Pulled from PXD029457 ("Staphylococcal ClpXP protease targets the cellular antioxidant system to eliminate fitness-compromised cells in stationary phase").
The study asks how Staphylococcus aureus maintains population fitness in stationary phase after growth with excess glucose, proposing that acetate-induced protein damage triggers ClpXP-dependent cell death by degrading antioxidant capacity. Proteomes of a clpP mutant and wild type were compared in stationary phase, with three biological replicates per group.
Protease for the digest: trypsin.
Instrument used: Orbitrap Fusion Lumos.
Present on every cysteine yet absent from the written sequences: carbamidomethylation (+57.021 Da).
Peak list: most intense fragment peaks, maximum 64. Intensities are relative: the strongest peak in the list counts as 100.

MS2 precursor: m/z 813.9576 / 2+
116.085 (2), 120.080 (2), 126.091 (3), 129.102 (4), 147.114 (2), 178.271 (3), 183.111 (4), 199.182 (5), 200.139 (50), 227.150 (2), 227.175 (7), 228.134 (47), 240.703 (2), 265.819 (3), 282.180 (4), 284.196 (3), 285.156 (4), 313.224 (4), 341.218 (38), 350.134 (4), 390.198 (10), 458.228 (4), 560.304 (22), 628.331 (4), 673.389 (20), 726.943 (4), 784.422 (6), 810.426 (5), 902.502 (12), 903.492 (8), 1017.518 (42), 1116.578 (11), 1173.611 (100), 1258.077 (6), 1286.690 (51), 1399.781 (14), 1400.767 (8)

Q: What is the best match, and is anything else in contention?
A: NILLGVDTQLK[+42.0106]NEK [probable, 90%]

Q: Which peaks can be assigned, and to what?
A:
y10	1173.611
y11	1286.690
a2	200.139
b2	228.134
y8	1017.518
b3	341.218
y4	560.304
y5	673.389
y12	1399.781
y7	902.502
y9	1116.578
y3	390.198
IL internal	227.175
y6-NH3	784.422
IL-CO internal	199.182
y1-H2O	129.102
DTQL internal	458.228
a3	313.224
K[+42.0106]N internal	285.156
LK[+42.0106] internal	284.196
imm(K(ac)-NH3)	126.091
y1	147.114

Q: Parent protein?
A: Universal stress protein (DQU50_05110, A0AAX2YZX1), residues 4 to 17; it is shared, with other genes numbering 6.

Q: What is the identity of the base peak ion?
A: That peak, m/z 1173.611, is y10: the last 10 residues (GVDTQLKNEK), charge 1+.